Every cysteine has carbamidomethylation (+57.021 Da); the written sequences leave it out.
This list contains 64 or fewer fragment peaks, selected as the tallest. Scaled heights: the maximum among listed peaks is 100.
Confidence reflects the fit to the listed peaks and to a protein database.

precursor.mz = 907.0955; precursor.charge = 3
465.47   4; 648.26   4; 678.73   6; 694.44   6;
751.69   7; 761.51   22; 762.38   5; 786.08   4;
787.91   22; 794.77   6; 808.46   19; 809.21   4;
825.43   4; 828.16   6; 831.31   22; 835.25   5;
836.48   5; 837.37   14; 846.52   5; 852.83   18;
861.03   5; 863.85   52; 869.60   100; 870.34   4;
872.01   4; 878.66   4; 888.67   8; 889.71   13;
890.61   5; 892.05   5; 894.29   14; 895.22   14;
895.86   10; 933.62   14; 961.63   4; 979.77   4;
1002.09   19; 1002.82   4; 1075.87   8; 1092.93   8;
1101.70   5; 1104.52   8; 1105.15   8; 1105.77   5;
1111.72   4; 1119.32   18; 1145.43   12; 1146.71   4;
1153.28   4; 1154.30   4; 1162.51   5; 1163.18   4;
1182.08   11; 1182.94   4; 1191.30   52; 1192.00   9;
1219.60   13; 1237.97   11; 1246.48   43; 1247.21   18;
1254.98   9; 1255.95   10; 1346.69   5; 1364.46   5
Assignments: 648.26 -> y6, 761.51 -> y7, 933.62 -> y9, 1104.52 -> y11, 1219.60 -> y12, 787.91 -> y15++, 852.83 -> y16++, 1002.09 -> y18++, 1075.87 -> y19++, 1119.32 -> y20++, 1162.51 -> y21++, 1191.30 -> y22++, 1254.98 -> y23++, 869.60 -> y24+++, 1145.43 -> b10, 808.46 -> b14++, 894.29 -> b16++, 1182.08 -> y22-H2O++, 837.37 -> y23+++ or b15++, 863.85 -> y24-H2O+++ or y24-NH3+++, 1246.48 -> y23-H2O++ or y23-NH3++, 762.38 -> y7 isotope
Leading candidate: LPQGSSFWLEFAHN(deam)GNGDIEAATTR
Conf.: more likely than not
Alternatives: LPQGSSFWLEFAHNGN(deam)GDIEAATTR (less likely)
These differ only in where the modification sits.
Measured neutral mass: 2718.265 Da

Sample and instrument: The sample was taken from Verticillium longisporum. Sample details: strain: Vl43; material: culture supernatant (exoproteome); medium: simulated xylem medium; time: 4 days in test medium after 4 days pre-culture. The peptides come from proteins digested with trypsin. Spectra were acquired by CID fragmentation; the instrument was LTQ Orbitrap Velos. Expect fragment mass errors of up to 0.5 m/z.